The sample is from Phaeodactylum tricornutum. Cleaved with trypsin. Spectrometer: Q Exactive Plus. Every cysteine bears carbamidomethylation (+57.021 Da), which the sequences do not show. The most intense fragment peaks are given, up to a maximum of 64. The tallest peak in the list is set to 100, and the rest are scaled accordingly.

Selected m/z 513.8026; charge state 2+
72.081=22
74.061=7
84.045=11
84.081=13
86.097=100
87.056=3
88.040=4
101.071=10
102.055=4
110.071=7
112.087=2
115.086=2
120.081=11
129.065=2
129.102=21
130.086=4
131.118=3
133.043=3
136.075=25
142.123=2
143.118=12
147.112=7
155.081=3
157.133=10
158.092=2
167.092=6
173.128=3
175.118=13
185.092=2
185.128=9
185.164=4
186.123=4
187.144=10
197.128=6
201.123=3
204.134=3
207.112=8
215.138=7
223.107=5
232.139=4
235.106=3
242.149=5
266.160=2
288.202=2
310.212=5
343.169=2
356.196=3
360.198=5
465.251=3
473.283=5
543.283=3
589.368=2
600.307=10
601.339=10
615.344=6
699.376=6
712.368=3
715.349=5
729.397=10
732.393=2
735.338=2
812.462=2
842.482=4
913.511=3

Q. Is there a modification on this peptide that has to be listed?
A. No modification to report.

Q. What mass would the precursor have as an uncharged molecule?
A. It comes to 1025.591 Da, via (m/z − 1.00728) × 2.

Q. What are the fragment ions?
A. 147.11 (y1); 204.13 (y2); 543.28 (y6); 600.31 (y7); 699.38 (y8); 812.46 (y9); 913.51 (y10); 215.14 (b2); 129.10 (y1-H2O); 130.09 (y1-NH3); 186.12 (y2-H2O); 197.13 (b2-H2O); 310.21 (b3-H2O); 187.14 (a2); 72.08 (Imm-V); 74.06 (Imm-T); 84.08 (Imm-K-NH3); 86.10 (Imm-L/I); 87.06 (Imm-N)

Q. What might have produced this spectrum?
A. ITIVGPNGAGK, 0.99

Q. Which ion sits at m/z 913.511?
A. m/z 913.511 is assigned as y10, that is, the last 10 residues (TIVGPNGAGK), charge 1+.

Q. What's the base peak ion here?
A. The ion Imm-L/I gives the peak at m/z 86.097; it corresponds to the immonium ion of leucine or isoleucine.

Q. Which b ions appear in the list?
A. b2.